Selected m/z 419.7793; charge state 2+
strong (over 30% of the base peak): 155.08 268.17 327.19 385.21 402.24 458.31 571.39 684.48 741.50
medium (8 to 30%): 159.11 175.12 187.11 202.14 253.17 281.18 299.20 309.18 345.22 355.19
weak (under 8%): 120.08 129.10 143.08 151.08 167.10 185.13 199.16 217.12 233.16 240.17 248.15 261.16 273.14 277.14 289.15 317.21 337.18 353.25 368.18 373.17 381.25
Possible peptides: {"PGLIIVAR": "very high"}
Calculated mass: 837.5436 Da | Explained intensity: 51% | Measured neutral mass: 837.544 Da | Order taken from the database: I5-A7
Peaks accounted for:
b2: 155.08
y1: 175.12
a3: 240.17
b3: 268.17
a4: 353.25
b4: 381.25
y4: 458.31
y5: 571.39
y6: 684.48
y7: 741.50

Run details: Digestion: trypsin.